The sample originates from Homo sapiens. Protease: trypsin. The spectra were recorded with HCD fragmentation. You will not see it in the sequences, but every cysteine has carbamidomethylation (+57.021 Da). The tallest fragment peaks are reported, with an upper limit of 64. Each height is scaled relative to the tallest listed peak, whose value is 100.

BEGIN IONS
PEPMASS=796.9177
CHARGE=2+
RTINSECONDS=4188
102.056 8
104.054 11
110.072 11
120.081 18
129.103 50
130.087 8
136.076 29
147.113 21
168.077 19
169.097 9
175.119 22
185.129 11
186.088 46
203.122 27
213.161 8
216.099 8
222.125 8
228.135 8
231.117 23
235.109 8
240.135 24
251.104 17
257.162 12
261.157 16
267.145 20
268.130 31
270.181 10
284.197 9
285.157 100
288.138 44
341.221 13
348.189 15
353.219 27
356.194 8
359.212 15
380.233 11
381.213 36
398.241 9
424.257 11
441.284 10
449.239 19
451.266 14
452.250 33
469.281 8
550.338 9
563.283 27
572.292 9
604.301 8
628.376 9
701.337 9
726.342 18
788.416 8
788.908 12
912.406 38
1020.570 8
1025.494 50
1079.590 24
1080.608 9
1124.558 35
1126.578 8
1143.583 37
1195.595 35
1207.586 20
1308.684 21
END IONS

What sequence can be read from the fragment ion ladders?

Precursor neutral mass is 1591.821 Da (m/z 796.9177, charge state 2+).

y series read C-terminus first; origin at water plus a proton (19.018):
y1 147.113: +128.095 = K
y2 261.157: +114.044 = N
y3 348.189: +87.032 = S
y4 449.239: +101.050 = T
y5 563.283: +114.044 = N
y6 726.342: +163.059 = Y
y? 912.406: +186.064 = a mass that would fit W, or A + D, or E + G
y? 1025.494: +113.088 = L/I
y? 1124.558: +99.064 = V
y? 1195.595: +71.037 = A
y? 1308.684: +113.089 = L/I
Delta (MH+ - last y): 284.14 = a mass that would fit F + H, or Q + R

b ions: N-terminus first, starting mass one proton (1.007):
b2 186.088: +185.081 = a mass that would fit A + N, or G + Q
b3 285.157: +99.069 = V
b4 398.241: +113.084 = L/I
b5 469.281: +71.040 = A

So far the sequence reads <185.081>VLAVL<186.064>YNTSNK, with masses in place of the unread parts. L is written for L/I.

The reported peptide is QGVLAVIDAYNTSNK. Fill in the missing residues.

QG weighs 185.080, for the gap of 185.081.
DA weighs 186.064, for the gap of 186.064.
Whole peptide: calculated 1591.821 Da, measured 1591.821.

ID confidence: 99%
Ion assignments: y1-H2O 129.103, y1-NH3 130.087, Imm-Y 136.076, y1 147.113, b2-H2O 168.077, int LA 185.129, b2 186.088, int VL 213.161, int NT 216.099, int AY 235.109, a3 257.162, y2 261.157, b3-H2O 267.145, b3-NH3 268.130, int GVL 270.181, int VLA 284.197, b3 285.157, int GVLA 341.221, y3 348.189, b4-H2O 380.233, b4-NH3 381.213, b4 398.241, a5 441.284, y4 449.239, b5-H2O 451.266, b5-NH3 452.250, b5 469.281, b6-H2O 550.338, y5 563.283, y6 726.342, y8 912.406, y9 1025.494, y10 1124.558, y11 1195.595, y12 1308.684